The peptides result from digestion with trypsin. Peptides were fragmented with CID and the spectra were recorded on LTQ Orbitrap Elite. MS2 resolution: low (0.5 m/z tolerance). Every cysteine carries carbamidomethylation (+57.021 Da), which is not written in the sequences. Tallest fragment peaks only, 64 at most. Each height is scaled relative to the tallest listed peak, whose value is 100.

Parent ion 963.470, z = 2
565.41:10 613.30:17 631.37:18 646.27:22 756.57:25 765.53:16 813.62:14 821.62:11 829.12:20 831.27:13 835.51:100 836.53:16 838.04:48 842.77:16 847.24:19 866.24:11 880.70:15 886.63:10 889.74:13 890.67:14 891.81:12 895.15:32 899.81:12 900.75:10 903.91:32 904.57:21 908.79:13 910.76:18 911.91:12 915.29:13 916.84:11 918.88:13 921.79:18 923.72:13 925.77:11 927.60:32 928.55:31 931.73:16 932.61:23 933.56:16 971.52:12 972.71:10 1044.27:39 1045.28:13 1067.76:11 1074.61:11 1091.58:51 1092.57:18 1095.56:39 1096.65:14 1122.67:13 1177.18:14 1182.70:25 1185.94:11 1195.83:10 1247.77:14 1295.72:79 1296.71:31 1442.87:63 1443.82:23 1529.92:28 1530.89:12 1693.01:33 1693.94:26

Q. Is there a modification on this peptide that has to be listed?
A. Nope.

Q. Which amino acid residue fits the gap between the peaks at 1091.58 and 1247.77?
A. Peak-to-peak difference 156.19; matches arginine (R), residue mass 156.10.

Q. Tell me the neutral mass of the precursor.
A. With 1.00728 as the proton mass, (m/z − 1.00728) × 2 = 1924.925 Da.

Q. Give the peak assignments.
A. y5 631.37, y9 1091.58, y10 1247.77, b7 835.51, b8 932.61, b9 1095.56, b10 1182.70, b11 1295.72, b12 1442.87, b13 1529.92, b13^2+ 765.53, b14 1693.01, y9-17 1074.61, b7 13C 836.53, b8 13C 933.56, y9 13C 1092.57, b9 13C 1096.65, b11 13C 1296.71, b13 13C 1530.89, b14 13C 1693.94

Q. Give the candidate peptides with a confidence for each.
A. TFTDLTRPYSIFSYNT [very high, 99%]

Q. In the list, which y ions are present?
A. y5, y9 and y10.

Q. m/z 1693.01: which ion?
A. The ion at m/z 1693.01 is b14, corresponding to the first 14 residues (TFTDLTRPYSIFSY), charge 1+.

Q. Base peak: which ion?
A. The identity of the m/z 835.51 peak is b7: the first 7 residues (TFTDLTR), charge 1+.

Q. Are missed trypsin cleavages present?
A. Zero.